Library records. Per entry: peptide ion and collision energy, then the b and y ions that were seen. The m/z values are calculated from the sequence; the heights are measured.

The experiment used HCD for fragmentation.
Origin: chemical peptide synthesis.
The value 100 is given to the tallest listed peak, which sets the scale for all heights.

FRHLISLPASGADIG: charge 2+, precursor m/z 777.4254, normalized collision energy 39
(189.123,24.8%) [y2+]
(304.177,23.7%) [b2+]
(434.264,30.2%) [b7++]
(441.236,27.7%) [b3+]
(554.320,40.9%) [b4+]
(667.404,51.8%) [b5+]
(754.436,55.3%) [b6+]
(867.520,100.0%) [b7+]
(1035.610,14.2%) [b9+]
(1179.663,14.2%) [b11+]
(1365.727,53.1%) [b13+]

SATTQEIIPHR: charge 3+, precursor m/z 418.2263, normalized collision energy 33
(159.076,15.3%) [b2+]
(175.119,23.7%) [y1+]
(205.119,11.0%) [y3++]
(260.124,1.9%) [b3+]
(312.178,10.1%) [y2+]
(361.172,2.6%) [b4+]
(409.231,100.0%) [y3+]
(446.754,1.6%) [y7++]
(522.315,21.4%) [y4+]
(618.273,4.6%) [b6+]
(635.399,14.9%) [y5+]
(764.441,14.1%) [y6+]
(892.500,6.0%) [y7+]

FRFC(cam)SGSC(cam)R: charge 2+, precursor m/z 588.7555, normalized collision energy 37
(175.119,100.0%) [y1+]
(304.177,22.0%) [b2+]
(479.203,13.3%) [y4+]
(515.221,11.7%) [y8++]
(566.235,31.9%) [y5+]
(698.308,8.3%) [b5+]
(726.266,36.5%) [y6+]
(755.329,19.7%) [b6+]
(842.361,19.0%) [b7+]
(873.334,80.9%) [y7+]
(1002.392,7.6%) [b8+]

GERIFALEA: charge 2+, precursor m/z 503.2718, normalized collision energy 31
(187.071,1.2%) [b2+]
(219.098,7.3%) [y2+]
(337.685,4.1%) [b6++]
(343.172,7.6%) [b3+]
(456.257,4.5%) [b4+]
(603.325,14.3%) [b5+]
(674.362,97.3%) [b6+]
(787.446,100.0%) [b7+]
(916.489,19.9%) [b8+]

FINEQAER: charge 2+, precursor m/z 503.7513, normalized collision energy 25
(175.119,3.1%) [y1+]
(261.160,25.6%) [b2+]
(304.162,2.7%) [y2+]
(316.654,0.2%) [y5++]
(373.675,5.4%) [y6++]
(375.199,11.7%) [y3+]
(375.203,11.7%) [b3+]
(430.217,4.4%) [y7++]
(503.257,11.3%) [y4+]
(504.245,13.9%) [b4+]
(632.300,13.3%) [y5+]
(632.304,13.3%) [b5+]
(703.341,0.5%) [b6+]
(746.343,100.0%) [y6+]
(832.384,0.3%) [b7+]
(859.427,5.4%) [y7+]

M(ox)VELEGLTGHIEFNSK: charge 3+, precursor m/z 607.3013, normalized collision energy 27
(147.113,42.3%) [y1+]
(234.145,5.8%) [y2+]
(247.111,41.4%) [b2+]
(348.188,34.0%) [y3+]
(376.154,16.1%) [b3+]
(516.759,6.3%) [y9++]
(598.803,32.7%) [b11++]
(601.812,42.3%) [y11++]
(624.299,15.5%) [y5+]
(666.333,45.6%) [y12++]
(675.302,7.1%) [b6+]
(722.875,52.3%) [y13++]
(737.383,15.7%) [y6+]
(787.396,100.0%) [y14++]
(788.386,17.6%) [b7+]
(836.931,20.2%) [y15++]
(931.463,6.9%) [y8+]
(1032.511,19.7%) [y9+]

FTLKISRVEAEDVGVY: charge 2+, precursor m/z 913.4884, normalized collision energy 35
(182.081,39.3%) [y1+]
(249.123,24.6%) [b2+]
(281.150,12.4%) [y2+]
(537.819,10.2%) [b9++]
(573.338,8.1%) [b10++]
(637.859,9.6%) [b11++]
(695.372,100.0%) [b12++]
(744.906,6.2%) [b13++]
(773.417,24.4%) [b14++]
(846.520,7.0%) [b7+]
(1074.631,11.3%) [b9+]
(1223.590,13.4%) [y11+]
(1274.710,10.8%) [b11+]
(1336.674,13.8%) [y12+]
(1389.737,43.9%) [b12+]
(1488.806,7.9%) [b13+]
(1545.827,31.6%) [b14+]

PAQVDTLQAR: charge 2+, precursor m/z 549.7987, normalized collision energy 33
(169.097,65.1%) [b2+]
(175.119,24.0%) [y1+]
(246.156,9.5%) [y2+]
(297.156,100.0%) [b3+]
(374.215,14.8%) [y3+]
(396.224,15.9%) [b4+]
(465.754,5.7%) [y8++]
(487.299,15.0%) [y4+]
(501.272,3.7%) [y9++]
(511.251,12.8%) [b5+]
(588.346,49.8%) [y5+]
(612.299,2.9%) [b6+]
(703.373,99.2%) [y6+]
(802.442,79.9%) [y7+]
(930.500,70.1%) [y8+]
(1001.537,60.2%) [y9+]

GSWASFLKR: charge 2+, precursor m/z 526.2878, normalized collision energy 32
(145.061,6.1%) [b2+]
(175.119,21.6%) [y1+]
(282.187,1.2%) [y4++]
(303.214,8.0%) [y2+]
(325.703,4.9%) [y5++]
(331.140,16.4%) [b3+]
(361.221,10.9%) [y6++]
(402.177,5.6%) [b4+]
(416.298,10.4%) [y3+]
(454.261,38.5%) [y7++]
(489.209,1.1%) [b5+]
(497.777,12.2%) [y8++]
(563.366,23.0%) [y4+]
(636.278,0.5%) [b6+]
(650.398,97.1%) [y5+]
(721.436,100.0%) [y6+]
(907.515,15.0%) [y7+]

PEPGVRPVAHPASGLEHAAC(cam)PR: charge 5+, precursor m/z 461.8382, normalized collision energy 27
(175.119,5.7%) [y1+]
(227.103,42.3%) [b2+]
(272.172,6.9%) [y2+]
(347.526,8.1%) [b10+++]
(356.171,17.9%) [y6++]
(403.556,4.2%) [b12+++]
(416.737,1.6%) [b8++]
(422.540,100.0%) [y12+++]
(432.202,9.9%) [y3+]
(451.574,3.9%) [b14+++]
(452.256,9.3%) [b9++]
(477.235,2.1%) [y8++]
(489.269,2.6%) [b15+++]
(503.239,31.9%) [y4+]
(505.745,4.8%) [y9++]
(532.283,13.7%) [b16+++]
(549.261,36.9%) [y10++]
(557.279,6.4%) [y16+++]
(574.277,33.5%) [y5+]
(577.969,4.5%) [b17+++]
(584.780,21.2%) [y11++]
(633.306,29.8%) [y12++]
(642.336,2.2%) [y18+++]
(711.336,6.3%) [y6+]
(733.399,3.2%) [b7+]
(797.920,2.9%) [b16++]
(903.505,9.1%) [b9+]

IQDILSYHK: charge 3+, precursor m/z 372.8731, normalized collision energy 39
(147.113,68.8%) [y1+]
(242.150,40.4%) [b2+]
(284.172,100.0%) [y2+]
(357.177,80.6%) [b3+]
(447.235,20.8%) [y3+]
(534.267,48.7%) [y4+]
(647.351,30.9%) [y5+]

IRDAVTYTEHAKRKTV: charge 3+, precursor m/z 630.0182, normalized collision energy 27
(110.071,22.0%) [immonium H]
(270.192,35.1%) [b2+]
(420.264,80.8%) [y7++]
(593.796,47.1%) [b10++]
(629.315,51.3%) [b11++]
(631.425,62.2%) [y5+]
(702.462,100.0%) [y6+]
(809.931,30.9%) [y14++]
(839.521,31.9%) [y7+]
(1049.526,53.2%) [b9+]

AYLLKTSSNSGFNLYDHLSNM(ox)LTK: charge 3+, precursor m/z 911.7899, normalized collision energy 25
(147.113,12.4%) [y1+]
(235.108,45.0%) [b2+]
(248.160,19.4%) [y2+]
(348.192,99.5%) [b3+]
(361.245,3.8%) [y3+]
(461.276,31.2%) [b4+]
(480.253,14.7%) [y8++]
(508.280,5.4%) [y4+]
(537.766,3.9%) [y9++]
(589.371,7.4%) [b5+]
(619.298,10.8%) [y10++]
(622.323,7.2%) [y5+]
(675.840,8.4%) [y11++]
(690.419,17.9%) [b6+]
(692.349,10.5%) [b13++]
(709.355,16.5%) [y6+]
(732.861,7.9%) [y12++]
(748.891,14.8%) [b14++]
(777.451,4.1%) [b7+]
(806.395,3.0%) [y13++]
(822.439,14.6%) [y7+]
(834.906,6.8%) [y14++]
(878.422,8.7%) [y15++]
(887.936,4.1%) [b16++]
(935.444,9.1%) [y16++]
(956.465,11.2%) [b17++]
(959.498,13.5%) [y8+]
(978.525,4.7%) [b9+]
(978.960,18.5%) [y17++]
(1013.007,11.4%) [b18++]
(1022.476,35.6%) [y18++]
(1056.523,4.4%) [b19++]
(1073.000,100.0%) [y19++]
(1074.525,27.5%) [y9+]
(1122.579,5.0%) [b11+]
(1137.047,45.2%) [y20++]
(1187.063,5.6%) [b21++]
(1193.589,21.6%) [y21++]
(1237.588,17.5%) [y10+]
(1243.605,4.2%) [b22++]
(1250.131,4.7%) [y22++]
(1350.672,5.3%) [y11+]
(1383.690,6.5%) [b13+]
(1496.774,4.1%) [b14+]